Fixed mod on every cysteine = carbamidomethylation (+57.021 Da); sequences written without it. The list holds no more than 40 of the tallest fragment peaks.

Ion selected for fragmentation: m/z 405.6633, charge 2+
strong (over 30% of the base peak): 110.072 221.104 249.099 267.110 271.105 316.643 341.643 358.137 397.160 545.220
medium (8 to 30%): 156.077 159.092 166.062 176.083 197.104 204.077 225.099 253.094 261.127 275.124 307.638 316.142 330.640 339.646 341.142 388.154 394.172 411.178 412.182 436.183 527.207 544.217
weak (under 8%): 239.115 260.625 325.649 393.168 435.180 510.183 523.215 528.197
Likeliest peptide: EHWSHD
Certainty: strong, 95%
Species: Homo sapiens; Residues the ladder does not order: H5-D6
Fragment assignments: 271.105 (y2) | 358.137 (y3) | 544.217 (y4) | 341.142 (y5²⁺) | 267.110 (b2) | 253.094 (y2-H2O) | 249.099 (b2-H2O) | 435.180 (b3-H2O) | 239.115 (a2) | 393.168 (internal-HWS-H2O) | 411.178 (internal-HWS) | 110.072 (immonium H) | 159.092 (immonium W)

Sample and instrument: Derived from Homo sapiens. Acquired with HCD fragmentation.